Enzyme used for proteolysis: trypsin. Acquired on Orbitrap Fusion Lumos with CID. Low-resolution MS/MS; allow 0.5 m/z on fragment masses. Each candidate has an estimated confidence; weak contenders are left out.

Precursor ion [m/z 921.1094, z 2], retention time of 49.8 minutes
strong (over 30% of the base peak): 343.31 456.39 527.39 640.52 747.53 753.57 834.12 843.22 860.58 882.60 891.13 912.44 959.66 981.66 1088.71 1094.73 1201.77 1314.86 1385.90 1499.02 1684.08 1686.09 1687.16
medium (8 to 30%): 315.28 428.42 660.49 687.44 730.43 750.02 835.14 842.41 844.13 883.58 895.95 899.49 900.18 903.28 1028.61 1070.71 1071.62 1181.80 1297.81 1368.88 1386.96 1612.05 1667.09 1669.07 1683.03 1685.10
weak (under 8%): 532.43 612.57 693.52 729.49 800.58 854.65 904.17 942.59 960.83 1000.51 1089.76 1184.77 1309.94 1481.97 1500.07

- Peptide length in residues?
  Residues: 12.

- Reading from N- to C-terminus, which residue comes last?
  Arginine, symbol R.

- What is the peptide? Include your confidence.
  * [TMT6plex]-LIALLEVLSQK[TMT6plex]R | very high, 99%

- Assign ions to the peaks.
  532.43 -> y2 | 660.49 -> y3 | 747.53 -> y4 | 860.58 -> y5 | 959.66 -> y6 | 1088.71 -> y7 | 1201.77 -> y8 | 1314.86 -> y9 | 1385.90 -> y10 | 693.52 -> y10++ | 1499.02 -> y11 | 750.02 -> y11++ | 343.31 -> b1 | 456.39 -> b2 | 527.39 -> b3 | 640.52 -> b4 | 753.57 -> b5 | 882.60 -> b6 | 981.66 -> b7 | 1094.73 -> b8 | 1181.80 -> b9 | 1309.94 -> b10 | 1667.09 -> b11 | 834.12 -> b11++ | 729.49 -> y4-H2O | 730.43 -> y4-NH3 | 942.59 -> y6-NH3 | 1070.71 -> y7-H2O | 1184.77 -> y8-NH3 | 1297.81 -> y9-NH3 | 1368.88 -> y10-NH3 | 1481.97 -> y11-NH3 | 315.28 -> a1 | 428.42 -> a2 | 612.57 -> a4 | 854.65 -> a6 | 912.44 -> precursor-H2O++ | 883.58 -> b6 13C | 960.83 -> y6 13C | 1089.76 -> y7 13C | 1386.96 -> y10 13C | 1500.07 -> y11 13C

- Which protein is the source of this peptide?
  Filamin-B (FLNB, O75369), residues 50 to 61 (other genes whose proteins hold it: 1).

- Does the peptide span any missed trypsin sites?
  missed=1; after K11.

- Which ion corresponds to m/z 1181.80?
  mz=1181.80; ion=b9; description=the first 9 residues (LIALLEVLS), charge 1+